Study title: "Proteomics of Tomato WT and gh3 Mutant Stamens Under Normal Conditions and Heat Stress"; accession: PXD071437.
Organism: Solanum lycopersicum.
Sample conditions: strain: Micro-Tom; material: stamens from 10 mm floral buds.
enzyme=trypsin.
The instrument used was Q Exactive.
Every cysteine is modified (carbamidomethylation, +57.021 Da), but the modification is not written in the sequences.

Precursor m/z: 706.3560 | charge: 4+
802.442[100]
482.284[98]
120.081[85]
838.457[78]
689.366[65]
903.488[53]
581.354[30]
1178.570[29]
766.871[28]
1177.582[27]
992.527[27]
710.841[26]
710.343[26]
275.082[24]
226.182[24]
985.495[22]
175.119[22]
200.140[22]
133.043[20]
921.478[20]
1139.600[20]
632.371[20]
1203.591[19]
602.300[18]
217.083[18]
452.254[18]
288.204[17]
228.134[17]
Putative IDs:
#1 KANLDFLTCNIISEFAM[Oxidation]QEVGHLR: high, 99%
Chemical formula: C123H196N34O38S2
Theoretical neutral mass: 2821.3891 Da
Error: +2.0 ppm
Share of listed intensity explained: 90%
From protein: Uncharacterized protein (A0A3Q7ENG6)
Residues: 103-126
Organism: Solanum lycopersicum
Peak assignments: 802.44 is b7 | 482.28 is y4 | 120.08 is immonium F | 838.46 is y7 | 689.37 is b6 | 903.49 is b8 | 581.35 is y5 | 766.87 is y13++ | 1177.58 is b10 | 992.53 is y9-CH4SO | 710.84 is y12++ isotope | 710.34 is y12++ | 275.08 is internal CN | 985.50 is y8 | 175.12 is y1 | 200.14 is b2 | 133.04 is immonium C(cam) | 1139.60 is y10-CH4SO | 1203.59 is y10 | 602.30 is y10++ | 217.08 is internal SE | 452.25 is b8++ | 288.20 is y2 | 228.13 is internal NL